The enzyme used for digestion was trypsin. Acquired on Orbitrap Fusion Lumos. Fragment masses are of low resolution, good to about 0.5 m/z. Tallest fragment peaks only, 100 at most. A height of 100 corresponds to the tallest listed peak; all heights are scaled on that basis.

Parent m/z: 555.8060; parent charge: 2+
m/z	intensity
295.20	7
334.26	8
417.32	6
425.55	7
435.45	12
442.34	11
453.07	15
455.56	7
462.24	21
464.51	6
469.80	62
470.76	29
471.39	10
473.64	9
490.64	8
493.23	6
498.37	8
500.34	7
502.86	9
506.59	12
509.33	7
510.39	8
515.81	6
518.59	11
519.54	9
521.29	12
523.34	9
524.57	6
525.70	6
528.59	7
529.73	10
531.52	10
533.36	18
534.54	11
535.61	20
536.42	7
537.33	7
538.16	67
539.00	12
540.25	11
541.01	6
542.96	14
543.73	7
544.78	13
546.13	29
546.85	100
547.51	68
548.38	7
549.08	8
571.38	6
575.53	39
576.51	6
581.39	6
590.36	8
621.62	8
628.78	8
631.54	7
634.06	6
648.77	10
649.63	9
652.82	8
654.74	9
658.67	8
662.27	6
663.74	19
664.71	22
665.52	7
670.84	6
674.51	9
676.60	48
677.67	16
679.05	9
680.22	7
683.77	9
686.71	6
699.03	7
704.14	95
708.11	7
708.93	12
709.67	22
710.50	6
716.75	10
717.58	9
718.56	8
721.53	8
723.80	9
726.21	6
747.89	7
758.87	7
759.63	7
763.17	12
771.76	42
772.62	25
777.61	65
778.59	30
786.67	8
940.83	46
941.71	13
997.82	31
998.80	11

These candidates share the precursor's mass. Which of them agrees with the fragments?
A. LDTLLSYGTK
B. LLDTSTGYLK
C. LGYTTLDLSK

Answer: C
The b and y ions that match come to 2 for A, 5 for B and 11 for C.

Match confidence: confident, 99%
Peak identities:
y5: 575.53
y6: 676.60
y7: 777.61
y8: 940.83
y9: 997.82
b3: 334.26
b4: 435.45
b4-H2O: 417.32
b6-H2O: 631.54
prec-H2O++: 546.85
y5 iso1: 576.51
y6 iso1: 677.67
y7 iso1: 778.59
y8 iso1: 941.71
y9 iso1: 998.80